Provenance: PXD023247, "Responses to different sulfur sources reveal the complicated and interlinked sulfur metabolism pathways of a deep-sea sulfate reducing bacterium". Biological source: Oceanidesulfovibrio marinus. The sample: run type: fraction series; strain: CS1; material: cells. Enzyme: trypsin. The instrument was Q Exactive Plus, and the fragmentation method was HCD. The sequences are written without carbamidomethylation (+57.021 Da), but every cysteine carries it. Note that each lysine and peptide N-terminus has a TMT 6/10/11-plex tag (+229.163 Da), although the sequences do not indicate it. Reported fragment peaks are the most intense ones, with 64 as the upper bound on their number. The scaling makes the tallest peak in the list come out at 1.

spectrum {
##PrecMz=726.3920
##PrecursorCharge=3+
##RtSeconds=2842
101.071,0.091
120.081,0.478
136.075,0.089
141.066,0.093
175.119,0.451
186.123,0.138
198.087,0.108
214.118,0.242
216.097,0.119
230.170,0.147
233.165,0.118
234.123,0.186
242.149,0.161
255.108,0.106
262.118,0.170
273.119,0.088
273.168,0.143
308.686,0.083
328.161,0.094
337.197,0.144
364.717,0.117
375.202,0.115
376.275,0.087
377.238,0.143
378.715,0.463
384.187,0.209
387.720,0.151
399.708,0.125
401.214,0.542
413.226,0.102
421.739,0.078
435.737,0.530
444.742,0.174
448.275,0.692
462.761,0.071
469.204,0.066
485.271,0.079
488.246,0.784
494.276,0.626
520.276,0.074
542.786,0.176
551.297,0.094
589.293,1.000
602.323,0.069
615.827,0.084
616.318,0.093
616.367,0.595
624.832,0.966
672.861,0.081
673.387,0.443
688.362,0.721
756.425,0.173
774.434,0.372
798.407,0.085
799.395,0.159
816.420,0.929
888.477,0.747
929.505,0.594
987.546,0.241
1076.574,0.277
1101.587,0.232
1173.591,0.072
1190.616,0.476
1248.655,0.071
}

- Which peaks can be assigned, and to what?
  * 589.293 = y5
* 816.420 = y7
* 488.246 = y4
* 888.477 = b7
* 688.362 = y6
* 448.275 = b2
* 616.367 = b4
* 929.505 = y8
* 401.214 = y3
* 120.081 = Imm-F
* 1190.616 = y10
* 175.119 = y1
* 673.387 = b5
* 774.434 = b6
* 1076.574 = y9
* 214.118 = internal NV
* 987.546 = b8
* 1101.587 = b9
* 384.187 = y3-NH3
* 234.123 = internal NF-CO
* 756.425 = b6-H2O
* 262.118 = internal NF
* 242.149 = internal LQ
* 799.395 = y7-NH3
* 230.170 = whole tag
* 377.238 = b1
* 186.123 = internal NV-CO
* 399.708 = y7-H2O^2
* 216.097 = internal TN
* 375.202 = internal NFL
* 198.087 = internal TN-H2O
* 255.108 = internal GTN-H2O
* 328.161 = internal NVN
* 101.071 = Imm-Q
* 273.119 = internal GTN
* 798.407 = y7-H2O
* 1173.591 = y10-NH3
* 1248.655 = b10

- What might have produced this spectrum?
  FAPAGTNVNFLQVTSPER
Chance of being right: 99%